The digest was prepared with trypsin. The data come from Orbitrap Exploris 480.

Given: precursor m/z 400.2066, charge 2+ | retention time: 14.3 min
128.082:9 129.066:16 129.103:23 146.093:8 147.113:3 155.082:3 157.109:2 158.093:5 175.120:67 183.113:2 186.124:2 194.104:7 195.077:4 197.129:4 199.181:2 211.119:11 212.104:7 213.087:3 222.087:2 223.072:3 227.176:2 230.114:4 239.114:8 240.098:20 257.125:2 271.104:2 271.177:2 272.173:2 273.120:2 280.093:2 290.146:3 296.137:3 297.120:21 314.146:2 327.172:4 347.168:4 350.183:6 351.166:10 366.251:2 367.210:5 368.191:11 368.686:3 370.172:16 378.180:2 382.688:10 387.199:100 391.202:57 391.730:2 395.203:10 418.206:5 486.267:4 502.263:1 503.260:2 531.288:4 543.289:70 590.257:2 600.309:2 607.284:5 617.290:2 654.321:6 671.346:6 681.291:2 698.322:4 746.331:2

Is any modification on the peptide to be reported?
No, there is none to report.

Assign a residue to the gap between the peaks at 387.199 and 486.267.
gap=99.068; residue=valine (V); residue mass=99.068

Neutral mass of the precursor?
With 1.00728 as the proton mass, (m/z − 1.00728) × 2 = 798.399 Da.

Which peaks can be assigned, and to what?
ion	m/z
y1	175.120
y2	290.146
y3	387.199
y4	486.267
y5	543.289
y6	671.346
b2	257.125
b3	314.146
y1-H2O	157.109
y1-NH3	158.093
y2-NH3	273.120
y3-NH3	370.172
y6-NH3	654.321
y6-H2O++	327.172
b2-H2O	239.114
b2-NH3	240.098
b3-H2O	296.137
b3-NH3	297.120
b4-H2O	395.203
b6-H2O	607.284
precursor-H2O++	391.202
int. VP	197.129
int. PD	213.087

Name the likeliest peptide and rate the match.
QQGVPDR 0.99

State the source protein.
Phytoene dehydrogenase (PDS, Q6J213), residues 230 to 236.

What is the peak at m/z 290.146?
At m/z 290.146 the ion is y2, which denotes the last 2 residues (DR), charge 1+.